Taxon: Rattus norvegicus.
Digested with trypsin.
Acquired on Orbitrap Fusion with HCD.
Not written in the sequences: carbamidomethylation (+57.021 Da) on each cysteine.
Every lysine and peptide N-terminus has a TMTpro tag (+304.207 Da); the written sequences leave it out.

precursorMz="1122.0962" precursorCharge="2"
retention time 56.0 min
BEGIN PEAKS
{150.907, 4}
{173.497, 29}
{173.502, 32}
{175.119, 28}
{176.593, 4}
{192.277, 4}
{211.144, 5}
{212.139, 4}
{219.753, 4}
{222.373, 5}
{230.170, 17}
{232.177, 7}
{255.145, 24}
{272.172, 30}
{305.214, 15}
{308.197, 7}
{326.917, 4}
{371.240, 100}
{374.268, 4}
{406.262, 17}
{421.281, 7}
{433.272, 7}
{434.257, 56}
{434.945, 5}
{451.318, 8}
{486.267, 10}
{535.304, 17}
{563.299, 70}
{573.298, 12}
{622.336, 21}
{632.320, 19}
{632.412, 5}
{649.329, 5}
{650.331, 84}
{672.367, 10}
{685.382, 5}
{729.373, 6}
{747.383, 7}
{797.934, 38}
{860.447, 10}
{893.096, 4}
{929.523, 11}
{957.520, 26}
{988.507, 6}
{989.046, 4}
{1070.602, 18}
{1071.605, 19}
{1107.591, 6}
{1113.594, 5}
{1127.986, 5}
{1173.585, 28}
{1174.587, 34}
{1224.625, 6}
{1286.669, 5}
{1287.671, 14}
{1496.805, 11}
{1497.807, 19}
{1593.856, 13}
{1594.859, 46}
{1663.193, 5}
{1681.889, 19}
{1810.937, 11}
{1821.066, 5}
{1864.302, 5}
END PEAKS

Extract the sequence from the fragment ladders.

For precursor m/z 1122.0962 and charge 2+: neutral mass 2242.178 Da.

y series, C-terminal end first, starting from the mass of water plus a proton (19.018):
y1 175.119: +156.101 = R
y2 272.172: +97.053 = P
y3 371.240: +99.068 = V
y4 486.267: +115.027 = D
y5 573.298: +87.031 = S
y6 672.367: +99.069 = V
y8 860.447: +188.080 = a mass that would fit G + M, or S + T
y9 988.507: +128.060 = Q
y11 1173.585: +185.078 = a mass that would fit A + N, or G + Q
y12 1286.669: +113.084 = L/I
y14 1496.805: +210.136 = a mass that would fit L/I + P
y15 1593.856: +97.051 = P
From: last y ion; to: whole peptide (MH+); difference: 649.33 = an unread stretch

b fragments, read from the N-terminus, starting with one proton (1.007):
b1 434.257: +433.250 = E with the terminal +304.21
b2 563.299: +129.042 = E
b3 650.331: +87.032 = S
b4 747.383: +97.052 = P
b6 957.520: +210.137 = a mass that would fit L/I + P
b7 1070.602: +113.082 = L/I

These singly charged ions give only part of the sequence: EESP<gap 210.137>L<gap 185.078>Q<gap 188.080>VSDVPR. L = Leu or Ile.

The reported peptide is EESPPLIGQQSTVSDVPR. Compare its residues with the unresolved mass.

210.137 = PL (calculated 210.137)
185.078 = GQ (calculated 185.080)
188.080 = ST (calculated 188.080)
The peptide's calculated mass is 2242.177 Da.

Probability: 99%
Peaks accounted for:
mz,ion
175.119,y1
211.144,int PL
255.145,y2-NH3
272.172,y2
305.214,intact tag
308.197,int PPL
371.240,y3
406.262,a1
421.281,int PPLI
434.257,b1
486.267,y4
535.304,a2
563.299,b2
573.298,y5
622.336,a3
632.320,b3-H2O
650.331,b3
672.367,y6
729.373,b4-H2O
747.383,b4
860.447,y8
929.523,a6
957.520,b6
988.507,y9
1070.602,b7
1071.605,b7 iso1
1173.585,y11
1174.587,y11 iso1
1286.669,y12
1496.805,y14
1497.807,y14 iso1
1593.856,y15